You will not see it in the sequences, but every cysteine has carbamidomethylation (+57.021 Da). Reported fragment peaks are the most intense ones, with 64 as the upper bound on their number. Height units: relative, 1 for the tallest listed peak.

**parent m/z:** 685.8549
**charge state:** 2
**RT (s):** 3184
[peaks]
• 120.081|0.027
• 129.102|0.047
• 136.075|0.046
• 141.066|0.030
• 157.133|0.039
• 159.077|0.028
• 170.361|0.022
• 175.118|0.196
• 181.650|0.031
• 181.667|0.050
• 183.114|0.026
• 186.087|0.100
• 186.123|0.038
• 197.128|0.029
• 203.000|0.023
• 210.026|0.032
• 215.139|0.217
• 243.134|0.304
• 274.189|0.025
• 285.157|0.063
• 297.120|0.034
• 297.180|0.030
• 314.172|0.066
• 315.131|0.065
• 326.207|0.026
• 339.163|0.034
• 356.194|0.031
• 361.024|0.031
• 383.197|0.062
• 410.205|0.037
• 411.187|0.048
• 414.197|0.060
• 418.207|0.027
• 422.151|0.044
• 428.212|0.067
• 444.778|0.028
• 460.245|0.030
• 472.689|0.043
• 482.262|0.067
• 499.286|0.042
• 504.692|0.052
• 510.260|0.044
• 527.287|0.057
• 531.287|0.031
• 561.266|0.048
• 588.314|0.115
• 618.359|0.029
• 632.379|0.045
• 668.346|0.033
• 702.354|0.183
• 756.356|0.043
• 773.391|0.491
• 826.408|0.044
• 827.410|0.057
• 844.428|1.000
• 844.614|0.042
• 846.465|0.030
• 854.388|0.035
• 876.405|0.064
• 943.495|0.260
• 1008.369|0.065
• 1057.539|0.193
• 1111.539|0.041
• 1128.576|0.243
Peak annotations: 175.118 y1, 186.087 int AN, 215.139 a2, 243.134 b2, 285.157 int ANV, 297.120 int EAN-H2O, 314.172 b3, 315.131 int EAN, 356.194 int ANVA, 410.205 b4-H2O, 411.187 b4-NH3, 414.197 y8-NH3^2+, 418.207 y3, 428.212 b4, 499.286 a5, 510.260 b5-NH3, 527.287 b5, 531.287 y4, 588.314 y5, 702.354 y6, 756.356 y7-NH3, 773.391 y7, 826.408 y8-H2O, 827.410 y8-NH3, 844.428 y8, 943.495 y9, 1057.539 y10, 1111.539 y11-NH3, 1128.576 y11
Candidate: LEANVAANGLQDR
Assignment confidence: high
Elemental formula: C56H95N19O21
Mass error: +0.2 ppm
Matched intensity: 76%
Bond coverage: 10 of 12
Protein match: Conserved protein (Rv2955c, P95137)
Precursor neutral mass: 1369.695 Da

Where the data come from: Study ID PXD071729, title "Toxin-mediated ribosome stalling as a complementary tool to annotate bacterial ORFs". Taxonomy: Mycobacterium tuberculosis H37Rv. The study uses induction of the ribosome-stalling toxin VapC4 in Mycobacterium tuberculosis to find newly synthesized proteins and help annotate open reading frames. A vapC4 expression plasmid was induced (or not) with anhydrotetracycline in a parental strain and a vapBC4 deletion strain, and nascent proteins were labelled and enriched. Digestion was done with trypsin. Instrument | Orbitrap Eclipse.